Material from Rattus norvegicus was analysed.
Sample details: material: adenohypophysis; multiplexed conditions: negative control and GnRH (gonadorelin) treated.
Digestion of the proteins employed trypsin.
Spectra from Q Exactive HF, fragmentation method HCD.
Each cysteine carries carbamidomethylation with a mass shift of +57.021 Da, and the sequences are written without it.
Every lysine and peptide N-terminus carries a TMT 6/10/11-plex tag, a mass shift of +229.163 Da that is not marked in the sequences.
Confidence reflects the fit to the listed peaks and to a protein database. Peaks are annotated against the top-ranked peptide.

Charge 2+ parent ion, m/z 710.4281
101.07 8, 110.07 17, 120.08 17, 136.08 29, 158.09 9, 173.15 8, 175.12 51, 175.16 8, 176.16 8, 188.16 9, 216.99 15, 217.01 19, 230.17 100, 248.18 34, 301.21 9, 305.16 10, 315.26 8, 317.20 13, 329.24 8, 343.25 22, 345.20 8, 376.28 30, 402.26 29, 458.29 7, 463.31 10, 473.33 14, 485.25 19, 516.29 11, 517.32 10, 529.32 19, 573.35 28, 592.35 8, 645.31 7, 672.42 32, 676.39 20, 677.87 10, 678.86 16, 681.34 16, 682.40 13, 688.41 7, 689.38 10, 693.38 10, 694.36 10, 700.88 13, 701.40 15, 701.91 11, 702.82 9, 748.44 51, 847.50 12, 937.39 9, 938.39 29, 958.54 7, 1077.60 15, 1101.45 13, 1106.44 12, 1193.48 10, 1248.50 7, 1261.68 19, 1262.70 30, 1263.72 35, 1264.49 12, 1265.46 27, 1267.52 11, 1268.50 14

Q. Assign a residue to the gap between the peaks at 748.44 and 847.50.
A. Observed difference: 99.06. Matching residue: valine (V). Residue mass: 99.07.

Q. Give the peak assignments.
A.
376.28	y1
463.31	y2
748.44	y5
847.50	y6
1077.60	y8
343.25	b1
573.35	b3
672.42	b4
958.54	y7-H2O
315.26	a1
701.91	prec-NH3^2
230.17	cleaved tag

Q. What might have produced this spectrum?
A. LTEVPTSSK
How sure: 0.98

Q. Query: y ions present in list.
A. y1, y2, y5, y6 and y8.

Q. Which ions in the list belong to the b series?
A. b1, b3 and b4.